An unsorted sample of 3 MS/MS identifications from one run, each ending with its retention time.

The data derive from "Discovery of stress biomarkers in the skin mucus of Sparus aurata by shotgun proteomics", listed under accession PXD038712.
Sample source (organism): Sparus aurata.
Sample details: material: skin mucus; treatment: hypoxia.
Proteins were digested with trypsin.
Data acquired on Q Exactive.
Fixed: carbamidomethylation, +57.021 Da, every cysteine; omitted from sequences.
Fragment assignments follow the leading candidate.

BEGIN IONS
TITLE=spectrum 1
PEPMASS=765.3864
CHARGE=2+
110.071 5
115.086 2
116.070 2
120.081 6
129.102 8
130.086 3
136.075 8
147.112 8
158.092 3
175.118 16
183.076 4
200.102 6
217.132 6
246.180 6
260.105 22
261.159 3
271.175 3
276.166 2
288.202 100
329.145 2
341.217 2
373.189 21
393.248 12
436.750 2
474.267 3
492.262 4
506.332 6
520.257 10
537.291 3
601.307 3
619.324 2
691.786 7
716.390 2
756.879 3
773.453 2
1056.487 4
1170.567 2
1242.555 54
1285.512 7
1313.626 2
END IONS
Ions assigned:
ion	m/z
y1	175.118
y2	288.202
y4	474.267
y6	716.390
y7(2+)	436.750
y10(2+)	601.307
b2	200.102
b3	329.145
b9	1056.487
b11	1242.555
y1-17	158.092
y2-17	271.175
y8-18(2+)	492.262
y11-17	1313.626
b2-17	183.076
Best hit: AQEEAERLEADLR
Estimated confidence: fairly confident
Other possibilities: none
Eluted at 55.2 min

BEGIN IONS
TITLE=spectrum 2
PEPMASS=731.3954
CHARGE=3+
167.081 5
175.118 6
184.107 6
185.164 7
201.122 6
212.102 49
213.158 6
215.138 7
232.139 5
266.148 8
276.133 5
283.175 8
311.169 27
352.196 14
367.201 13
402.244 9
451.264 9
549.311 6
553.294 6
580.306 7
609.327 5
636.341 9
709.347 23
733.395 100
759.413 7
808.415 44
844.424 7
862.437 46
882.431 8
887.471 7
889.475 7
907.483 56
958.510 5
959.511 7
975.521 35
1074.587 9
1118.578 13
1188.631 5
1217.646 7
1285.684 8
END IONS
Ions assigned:
ion	m/z
y1	175.118
y2	232.139
y4	402.244
y5	549.311
y6	636.341
y7	733.395
y7(2+)	367.201
y8	862.437
y9	975.521
y10	1074.587
y11	1188.631
y12	1285.684
b2	215.138
b3	352.196
b4	451.264
b5	580.306
b6	709.347
b7	808.415
b8	907.483
b10	1118.578
b11	1217.646
b11(2+)	609.327
y8-18	844.424
b8-18	889.475
int PN-28	184.107
int VI-28	185.164
int PN	212.102
int VI	213.158
int VPN	311.169
int PNVIE	553.294
Best hit: TLHVEEVVPNVIEPSFGIGR
Estimated confidence: confident
Other possibilities: none
Eluted at 134.0 min

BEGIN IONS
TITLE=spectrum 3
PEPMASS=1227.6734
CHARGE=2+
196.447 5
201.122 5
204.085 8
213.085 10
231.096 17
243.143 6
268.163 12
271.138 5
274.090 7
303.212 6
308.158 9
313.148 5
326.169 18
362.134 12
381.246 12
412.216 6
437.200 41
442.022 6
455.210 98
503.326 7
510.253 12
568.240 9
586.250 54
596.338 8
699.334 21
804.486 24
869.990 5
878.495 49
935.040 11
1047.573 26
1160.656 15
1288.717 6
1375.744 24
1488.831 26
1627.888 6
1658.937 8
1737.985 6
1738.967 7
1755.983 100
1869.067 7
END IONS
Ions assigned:
ion	m/z
y2	303.212
y4	503.326
y7	804.486
y10	1047.573
y11	1160.656
y12	1288.717
y13	1375.744
y14	1488.831
y16	1658.937
y17	1755.983
y17(2+)	878.495
y18	1869.067
y18(2+)	935.040
b3	326.169
b4	455.210
b5	586.250
b6	699.334
y17-18	1737.985
y17-17	1738.967
y17-17(2+)	869.990
b3-18	308.158
b4-18	437.200
b5-18	568.240
int LS	201.122
int TE-18	213.085
int TE	231.096
int LPG	268.163
int TEM	362.134
int LPGI	381.246
int PGILSQ	596.338
Best hit: [Gln->pyro-Glu]-QLTEMLPGILSQLGADSLTSLRK
Estimated confidence: confident
Other possibilities: none
Eluted at 152.6 min